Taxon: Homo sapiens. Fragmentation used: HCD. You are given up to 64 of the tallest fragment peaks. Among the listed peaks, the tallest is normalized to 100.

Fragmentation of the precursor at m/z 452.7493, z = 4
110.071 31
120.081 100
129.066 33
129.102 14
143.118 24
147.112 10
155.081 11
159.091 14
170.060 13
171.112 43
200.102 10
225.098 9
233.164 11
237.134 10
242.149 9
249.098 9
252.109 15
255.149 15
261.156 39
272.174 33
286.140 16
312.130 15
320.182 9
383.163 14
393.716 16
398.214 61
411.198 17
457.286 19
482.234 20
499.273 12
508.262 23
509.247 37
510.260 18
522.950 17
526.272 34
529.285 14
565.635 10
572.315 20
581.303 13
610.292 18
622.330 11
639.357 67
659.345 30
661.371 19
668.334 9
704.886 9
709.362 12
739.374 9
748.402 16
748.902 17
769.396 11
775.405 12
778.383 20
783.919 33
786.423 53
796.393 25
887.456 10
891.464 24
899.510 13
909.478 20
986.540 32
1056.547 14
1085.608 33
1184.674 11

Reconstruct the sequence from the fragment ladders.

Precursor at m/z 452.7493 and 4+, hence neutral mass 1806.968 Da.

y series (read from the C-terminus; start 19.018, water plus a proton):
y1 147.112: +128.094 = K
y2 261.156: +114.044 = N
y3 398.214: +137.058 = H
y4 526.272: +128.058 = Q
y5 639.357: +113.085 = L/I
y6 786.423: +147.066 = F
y7 899.510: +113.087 = L/I
y8 986.540: +87.030 = S
y9 1085.608: +99.068 = V
y10 1184.674: +99.066 = V
Step from the last y ion to MH+: 623.30 = unidentified residues

b ladder (N-terminus first), start = proton (1.007):
b2 171.112: +170.105 = a mass that would fit A + V, or G + L/I
b3 242.149: +71.037 = A
b ion 909.478: +667.329 = unidentified residues

From b 242.149, y 1184.674 and the neutral mass: 382.16 = unidentified residues

So far the sequence reads [170.105]A[382.16]VVSLFLQHNK, with masses in place of the unread parts. L stands for leucine or isoleucine, which have the same mass.

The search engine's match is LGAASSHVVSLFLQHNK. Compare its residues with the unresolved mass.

LG weighs 170.106, for the gap of 170.105.
ASSH weighs 382.160, for the gap of 382.16.
Whole peptide: calculated 1806.974 Da, measured 1806.968.

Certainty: 99%
Peak identities:
- imm(F), 120.081
- y5, 639.357
- y3, 398.214
- y6, 786.423
- b2, 171.112
- y2, 261.156
- y4-NH3, 509.247
- y4, 526.272
- GA internal, 129.066
- y9, 1085.608
- y14^2, 783.919
- y8, 986.540
- imm(H), 110.071
- a2, 143.118
- b10-H2O, 891.464
- y4-H2O, 508.262
- b10, 909.478
- y11^2, 661.371
- y13^2 isotope, 748.902
- SSHV internal, 411.198
- y14^3, 522.950
- y13^2, 748.402
- y6^2, 393.716
- HN internal, 252.109
- SSH internal, 312.130
- y1-H2O, 129.102
- ASSH internal, 383.163
- y7, 899.510
- y14-NH3^2, 775.405
- y13^3, 499.273
- y6-NH3, 769.396
- y10, 1184.674
- y5-NH3, 622.330
- y16^3, 565.635
- y1, 147.112
- HV internal, 237.134
- GAA internal, 200.102
- b3, 242.149
- SH internal, 225.098
- y5^2, 320.182
- y12^2, 704.886